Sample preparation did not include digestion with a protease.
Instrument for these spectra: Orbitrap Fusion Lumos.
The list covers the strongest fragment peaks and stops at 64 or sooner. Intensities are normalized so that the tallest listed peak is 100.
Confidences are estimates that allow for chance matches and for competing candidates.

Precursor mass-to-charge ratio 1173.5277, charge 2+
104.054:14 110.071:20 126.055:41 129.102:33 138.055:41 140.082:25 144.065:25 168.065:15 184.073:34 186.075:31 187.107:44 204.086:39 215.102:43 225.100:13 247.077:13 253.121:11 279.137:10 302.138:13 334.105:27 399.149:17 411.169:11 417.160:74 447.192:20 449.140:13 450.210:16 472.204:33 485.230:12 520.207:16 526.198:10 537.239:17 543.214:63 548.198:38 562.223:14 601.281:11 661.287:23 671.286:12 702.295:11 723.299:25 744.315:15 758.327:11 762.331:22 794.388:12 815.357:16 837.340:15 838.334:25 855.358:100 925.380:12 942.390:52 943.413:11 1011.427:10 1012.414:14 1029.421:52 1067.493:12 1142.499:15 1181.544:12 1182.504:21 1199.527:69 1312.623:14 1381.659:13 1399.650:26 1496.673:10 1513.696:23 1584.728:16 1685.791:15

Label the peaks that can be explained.
y5 at 543.21, y6 at 671.29, y8 at 855.36, y9 at 942.39, y10 at 1029.42, y11 at 1142.50, y12 at 1199.53, y13 at 1312.62, y14 at 1399.65, y15 at 1513.70, y16 at 1584.73, y17 at 1685.79, b2 at 215.10, b3 at 302.14, b4 at 417.16, b5 at 548.20, b6 at 661.29, b7 at 762.33, y5-NH3 at 526.20, y8-H2O at 837.34, y8-NH3 at 838.33, y9-NH3 at 925.38, y10-H2O at 1011.43, y10-NH3 at 1012.41, y12-NH3 at 1182.50, y14-H2O at 1381.66, y15-NH3 at 1496.67, b4-H2O at 399.15, b7-H2O at 744.32, b8-H2O at 815.36, a2 at 187.11, a5 at 520.21, int(HS) at 225.10, int(SDM) at 334.11, int(SDML) at 447.19, int(PSQH) at 450.21, int(PSQHS) at 537.24, imm M at 104.05, imm H at 110.07

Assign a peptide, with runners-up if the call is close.
1) DVSDMLTANSLGLSSPSQHSADN | 99%